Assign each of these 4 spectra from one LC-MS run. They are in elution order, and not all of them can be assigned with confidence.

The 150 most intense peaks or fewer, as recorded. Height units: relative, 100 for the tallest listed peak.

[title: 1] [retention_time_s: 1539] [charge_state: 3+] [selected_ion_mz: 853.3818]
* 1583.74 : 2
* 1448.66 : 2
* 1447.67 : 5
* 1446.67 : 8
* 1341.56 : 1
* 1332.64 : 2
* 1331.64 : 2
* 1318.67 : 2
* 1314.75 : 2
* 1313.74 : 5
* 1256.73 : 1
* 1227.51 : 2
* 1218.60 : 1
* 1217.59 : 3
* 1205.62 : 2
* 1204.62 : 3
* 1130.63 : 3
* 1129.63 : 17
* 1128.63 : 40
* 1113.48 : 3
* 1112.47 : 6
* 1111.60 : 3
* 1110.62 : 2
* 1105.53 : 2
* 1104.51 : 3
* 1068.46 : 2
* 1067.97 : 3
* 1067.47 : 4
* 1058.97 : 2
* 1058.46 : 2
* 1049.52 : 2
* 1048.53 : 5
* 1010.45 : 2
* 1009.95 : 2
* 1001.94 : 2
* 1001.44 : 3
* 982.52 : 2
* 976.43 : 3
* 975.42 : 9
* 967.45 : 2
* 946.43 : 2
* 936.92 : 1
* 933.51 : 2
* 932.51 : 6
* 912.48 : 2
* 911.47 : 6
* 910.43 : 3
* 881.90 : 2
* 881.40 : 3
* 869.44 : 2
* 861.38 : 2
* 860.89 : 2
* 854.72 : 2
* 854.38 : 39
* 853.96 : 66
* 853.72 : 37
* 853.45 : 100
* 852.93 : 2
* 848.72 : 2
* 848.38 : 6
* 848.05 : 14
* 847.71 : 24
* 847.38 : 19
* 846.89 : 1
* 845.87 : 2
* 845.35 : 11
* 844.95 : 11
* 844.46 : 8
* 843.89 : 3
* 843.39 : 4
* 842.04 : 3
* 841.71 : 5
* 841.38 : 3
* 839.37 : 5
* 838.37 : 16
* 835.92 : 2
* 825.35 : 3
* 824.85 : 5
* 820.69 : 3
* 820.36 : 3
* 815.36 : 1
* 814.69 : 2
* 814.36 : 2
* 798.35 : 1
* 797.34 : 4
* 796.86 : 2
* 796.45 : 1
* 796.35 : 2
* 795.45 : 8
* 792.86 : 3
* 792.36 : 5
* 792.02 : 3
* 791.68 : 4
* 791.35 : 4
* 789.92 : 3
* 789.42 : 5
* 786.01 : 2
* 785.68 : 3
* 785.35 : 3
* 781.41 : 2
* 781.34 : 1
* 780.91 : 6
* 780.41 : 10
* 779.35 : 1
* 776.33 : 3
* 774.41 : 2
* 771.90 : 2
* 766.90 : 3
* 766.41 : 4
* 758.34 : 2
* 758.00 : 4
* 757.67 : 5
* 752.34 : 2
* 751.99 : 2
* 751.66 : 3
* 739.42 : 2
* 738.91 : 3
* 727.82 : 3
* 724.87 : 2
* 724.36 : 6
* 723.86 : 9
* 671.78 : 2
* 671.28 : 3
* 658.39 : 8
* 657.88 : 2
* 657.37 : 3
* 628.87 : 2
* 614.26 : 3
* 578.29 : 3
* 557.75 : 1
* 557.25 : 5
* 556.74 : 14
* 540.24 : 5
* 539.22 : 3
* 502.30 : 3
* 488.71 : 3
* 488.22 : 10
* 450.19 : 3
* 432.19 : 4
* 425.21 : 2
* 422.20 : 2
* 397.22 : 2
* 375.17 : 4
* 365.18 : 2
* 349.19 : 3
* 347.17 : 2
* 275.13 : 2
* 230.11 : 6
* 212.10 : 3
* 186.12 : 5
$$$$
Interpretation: VSTHDQELGHLNN[+0.9840]HHGGSSSSGGSR
Reliability: near certain
Alternative assignments: n/a
Mass error: -2.1 ppm
Species: Homo sapiens
Residues whose order the peaks leave open: V1-S2, Q6-E7, G17-R25
Explained peaks:
781.34  y9
838.37  y10
975.42  y11
488.22  y11 2+
556.74  y12 2+
1227.51  y13
614.26  y13 2+
1341.56  y14
671.28  y14 2+
727.82  y15 2+
796.35  y16 2+
824.85  y17 2+
881.40  y18 2+
1009.95  y20 2+
1067.47  y21 2+
757.67  y22 3+
791.35  y23 3+
425.21  b4
540.24  b5
797.34  b7
910.43  b8
967.45  b9
1104.51  b10
1217.59  b11
1331.64  b12
1446.67  b13
792.36  b14 2+
860.89  b15 2+
820.36  y10-H2O
936.92  y19-H2O 2+
1001.44  y20-NH3 2+
1058.46  y21-H2O 2+
397.22  a4
847.38  precursor-H2O 3+
488.71  y11 2+ 13C
557.25  y12 2+ 13C
557.75  y12 2+ 13C2
671.78  y14 2+ 13C
758.00  y22 3+ 13C
758.34  y22 3+ 13C2
791.68  y23 3+ 13C
792.02  y23 3+ 13C2
792.86  b14 2+ 13C
798.35  b7 13C
825.35  y17 2+ 13C
839.37  y10 13C
847.71  precursor-H2O 3+ 13C
848.05  precursor-H2O 3+ 13C2
848.38  precursor-H2O 3+ 13C3
881.90  y18 2+ 13C
976.43  y11 13C
1001.94  y20-NH3 2+ 13C
1010.45  y20 2+ 13C
1058.97  y21-H2O 2+ 13C
1067.97  y21 2+ 13C
1068.46  y21 2+ 13C2
1332.64  b12 13C
1447.67  b13 13C

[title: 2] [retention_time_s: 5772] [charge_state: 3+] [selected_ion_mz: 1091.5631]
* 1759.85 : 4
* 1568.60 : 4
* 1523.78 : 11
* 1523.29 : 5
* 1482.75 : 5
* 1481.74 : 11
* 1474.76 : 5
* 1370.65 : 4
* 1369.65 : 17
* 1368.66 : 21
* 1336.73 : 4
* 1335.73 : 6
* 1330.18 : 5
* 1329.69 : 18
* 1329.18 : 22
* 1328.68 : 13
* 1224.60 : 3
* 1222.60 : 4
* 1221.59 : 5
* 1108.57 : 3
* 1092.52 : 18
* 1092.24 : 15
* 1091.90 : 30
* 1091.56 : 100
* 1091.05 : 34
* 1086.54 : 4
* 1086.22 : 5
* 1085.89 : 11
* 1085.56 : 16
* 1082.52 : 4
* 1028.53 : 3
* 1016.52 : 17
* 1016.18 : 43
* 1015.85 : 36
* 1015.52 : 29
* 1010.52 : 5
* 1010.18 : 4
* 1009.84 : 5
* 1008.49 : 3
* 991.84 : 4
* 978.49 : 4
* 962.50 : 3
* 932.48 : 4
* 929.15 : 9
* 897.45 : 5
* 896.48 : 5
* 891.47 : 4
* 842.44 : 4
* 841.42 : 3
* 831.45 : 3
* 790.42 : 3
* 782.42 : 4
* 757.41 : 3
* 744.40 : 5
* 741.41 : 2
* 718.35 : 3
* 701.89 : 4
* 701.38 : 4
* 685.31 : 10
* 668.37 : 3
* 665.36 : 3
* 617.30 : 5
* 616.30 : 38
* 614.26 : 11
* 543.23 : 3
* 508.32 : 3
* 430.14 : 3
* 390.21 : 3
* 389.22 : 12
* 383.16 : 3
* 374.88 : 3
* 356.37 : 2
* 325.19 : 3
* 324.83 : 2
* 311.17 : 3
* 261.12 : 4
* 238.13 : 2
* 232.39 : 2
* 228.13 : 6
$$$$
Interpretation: NLPYKGGNTLTGLALNYIFENSFKPEAGSR picked at isotope +1
Reliability: very likely
Alternative assignments: n/a
Species: Homo sapiens
Residues whose order the peaks leave open: N1-L2, Y4-G12, A14-L15, N16-Y17, E20-N21, P25-E26, A27-R30
Explained peaks:
390.21  y4
616.30  y6
744.40  y7
891.47  y8
978.49  y9
1221.59  y11
1368.66  y12
1481.74  y13
1028.53  y18 2+
1015.52  y28 3+
228.13  b2
325.19  b3
665.36  b13 2+
757.41  b15 2+
1328.68  b24 2+
1085.56  precursor-NH3 3+
389.22  internal PYK
617.30  internal PYKGGN
1015.85  y28 3+ 13C
1016.18  y28 3+ 13C2
1016.52  y28 3+ 13C3
1085.89  precursor-NH3 3+ 13C
1086.22  precursor-NH3 3+ 13C2
1222.60  y11 13C
1329.18  b24 2+ 13C
1329.69  b24 2+ 13C2
1330.18  b24 2+ 13C3

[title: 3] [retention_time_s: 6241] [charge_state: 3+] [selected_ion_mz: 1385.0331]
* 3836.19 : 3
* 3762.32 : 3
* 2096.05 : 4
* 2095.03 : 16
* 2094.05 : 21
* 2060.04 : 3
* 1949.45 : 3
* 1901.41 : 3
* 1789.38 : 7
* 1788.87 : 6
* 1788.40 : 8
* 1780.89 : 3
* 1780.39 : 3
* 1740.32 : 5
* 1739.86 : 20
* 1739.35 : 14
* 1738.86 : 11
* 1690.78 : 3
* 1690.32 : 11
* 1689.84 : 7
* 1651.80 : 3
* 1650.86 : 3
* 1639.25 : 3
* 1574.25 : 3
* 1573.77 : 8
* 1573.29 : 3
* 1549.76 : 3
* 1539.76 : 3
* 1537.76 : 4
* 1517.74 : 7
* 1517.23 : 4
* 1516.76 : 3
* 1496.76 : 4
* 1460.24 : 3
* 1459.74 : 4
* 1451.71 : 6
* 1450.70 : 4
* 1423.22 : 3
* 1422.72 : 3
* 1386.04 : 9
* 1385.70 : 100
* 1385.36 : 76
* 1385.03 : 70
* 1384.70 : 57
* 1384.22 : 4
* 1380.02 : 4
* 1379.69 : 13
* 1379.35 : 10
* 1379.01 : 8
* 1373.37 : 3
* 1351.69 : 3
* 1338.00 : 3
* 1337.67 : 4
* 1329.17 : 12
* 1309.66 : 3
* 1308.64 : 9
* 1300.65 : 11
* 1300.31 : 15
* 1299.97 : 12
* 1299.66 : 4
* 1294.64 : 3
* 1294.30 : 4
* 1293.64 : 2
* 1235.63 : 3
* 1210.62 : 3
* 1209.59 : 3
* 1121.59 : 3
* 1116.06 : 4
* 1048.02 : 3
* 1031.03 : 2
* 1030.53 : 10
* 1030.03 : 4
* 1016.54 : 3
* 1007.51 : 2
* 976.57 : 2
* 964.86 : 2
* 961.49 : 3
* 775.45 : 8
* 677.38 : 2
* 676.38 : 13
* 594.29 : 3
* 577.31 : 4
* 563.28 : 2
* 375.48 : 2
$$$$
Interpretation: AALPSHVVTMLDNFPTNLHPMSQLSAAVTALNSESNFAR picked at isotope +1
Reliability: toss-up
Alternative assignments: AALPSHVVTMLDNFPTN[+0.9840]LHPMSQLSAAVTALNSESNFAR [toss-up]
Species: Homo sapiens
Explained peaks for the first candidate:
594.29  y5
1209.59  y11
1308.64  y12
1450.70  y14
1537.76  y15
1650.86  y16
2094.05  y20
1116.06  y21 2+
1516.76  y28 2+
1573.29  y29 2+
1738.86  y32 2+
1788.40  y33 2+
577.31  b6
676.38  b7
775.45  b8
1235.63  b12
1496.76  b14
961.49  b18 2+
1030.03  b19 2+
1351.69  b25 2+
1422.72  b27 2+
1299.66  b24-NH3 2+
1549.76  b30-NH3 2+
1379.01  precursor-NH3 3+
1384.70  precursor 3+
677.38  b7 13C
1030.53  b19 2+ 13C
1031.03  b19 2+ 13C2
1379.35  precursor-NH3 3+ 13C
1379.69  precursor-NH3 3+ 13C2
1380.02  precursor-NH3 3+ 13C3
1385.03  precursor 3+ 13C
1385.36  precursor 3+ 13C2
1385.70  precursor 3+ 13C3
1423.22  b27 2+ 13C
1451.71  y14 13C
1739.35  y32 2+ 13C
1739.86  y32 2+ 13C2
2095.03  y20 13C
2096.05  y20 13C2

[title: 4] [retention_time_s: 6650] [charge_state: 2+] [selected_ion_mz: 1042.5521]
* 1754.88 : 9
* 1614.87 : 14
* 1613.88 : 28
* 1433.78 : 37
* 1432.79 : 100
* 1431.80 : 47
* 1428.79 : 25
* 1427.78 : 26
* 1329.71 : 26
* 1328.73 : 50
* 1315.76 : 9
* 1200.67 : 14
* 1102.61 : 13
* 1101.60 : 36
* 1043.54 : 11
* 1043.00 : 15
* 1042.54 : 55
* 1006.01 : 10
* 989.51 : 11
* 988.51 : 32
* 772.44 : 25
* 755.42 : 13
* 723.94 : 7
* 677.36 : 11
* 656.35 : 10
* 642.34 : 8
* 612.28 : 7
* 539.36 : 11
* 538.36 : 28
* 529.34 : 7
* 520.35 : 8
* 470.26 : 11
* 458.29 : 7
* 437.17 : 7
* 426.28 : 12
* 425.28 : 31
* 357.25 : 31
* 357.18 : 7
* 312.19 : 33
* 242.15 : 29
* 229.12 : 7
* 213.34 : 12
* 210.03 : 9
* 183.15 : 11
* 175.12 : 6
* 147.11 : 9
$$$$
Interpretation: LDLQWVQVLSEGWATPLK picked at isotope +1
Reliability: very likely
Alternative assignments: n/a
Species: Homo sapiens
Residues whose order the peaks leave open: L1-D2, L3-Q4, S10-E11, G12-W13, P16-L17
Explained peaks:
147.11  y1
357.25  y3
458.29  y4
529.34  y5
772.44  y7
988.51  y9
1101.60  y10
1200.67  y11
1328.73  y12
1427.78  y13
1613.88  y14
229.12  b2
470.26  b4
656.35  b5
755.42  b6
242.15  internal LQ
312.19  internal TPL
357.18  internal DLQ
989.51  y9 13C
1102.61  y10 13C
1428.79  y13 13C

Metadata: The sample was sourced from Homo sapiens. Sample details: material: lung tissue; clinical group: lung adenocarcinoma tumor; method: nanoLC-MS/MS, Q Exactive Plus, data-dependent, label-free. Proteolytic enzyme: trypsin. Fragmentation type: HCD.